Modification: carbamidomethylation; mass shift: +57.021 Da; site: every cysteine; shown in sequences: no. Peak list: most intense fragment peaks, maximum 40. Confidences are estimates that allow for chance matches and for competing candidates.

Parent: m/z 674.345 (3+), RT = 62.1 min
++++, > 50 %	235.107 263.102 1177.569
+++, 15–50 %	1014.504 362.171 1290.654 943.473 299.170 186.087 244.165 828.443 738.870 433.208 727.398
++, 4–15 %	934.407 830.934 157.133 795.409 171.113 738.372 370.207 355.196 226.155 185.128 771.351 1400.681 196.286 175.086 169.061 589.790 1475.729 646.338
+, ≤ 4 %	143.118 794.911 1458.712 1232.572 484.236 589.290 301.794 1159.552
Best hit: DFVAIGQLYADTPKEEPK - 99%
Monoisotopic mass: 2020.0153 Da | Share of listed intensity explained: 87% | Bonds covered: 11 of 17 | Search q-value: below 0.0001 | Source protein: FAD-binding PCMH-type domain-containing protein (SMACR_08600, A0A8S8ZRG8) | Protein's organism: Sordaria macrospora | Observed mass: 2020.013 Da
Ion assignments:
* 244.17 = y2
* 727.40 = y6
* 828.44 = y7
* 943.47 = y8
* 1014.50 = y9
* 1177.57 = y10
* 589.29 = y10++
* 1290.65 = y11
* 1475.73 = y13
* 738.37 = y13++
* 794.91 = y14++
* 263.10 = b2
* 362.17 = b3
* 433.21 = b4
* 226.16 = y2-H2O
* 355.20 = y3-H2O
* 484.24 = y4-H2O
* 1159.55 = y10-H2O
* 1458.71 = y13-NH3
* 235.11 = a2
* 143.12 = int(VA-CO)
* 157.13 = int(AI-CO)
* 171.11 = int(VA)
* 185.13 = int(AI)
* 186.09 = int(GQ)
* 299.17 = int(IGQ)
* 370.21 = int(AIGQ)

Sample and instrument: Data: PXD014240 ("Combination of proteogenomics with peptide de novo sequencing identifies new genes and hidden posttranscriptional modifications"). organism=Sordaria macrospora. Conditions of this sample: strain: R19027 (wild type); genotype: wild type; genome: PRJNA391581; material: mycelium; time: 7 days; medium: BMM liquid medium; method: trypsin digestion, pH 8. The digest was prepared with trypsin.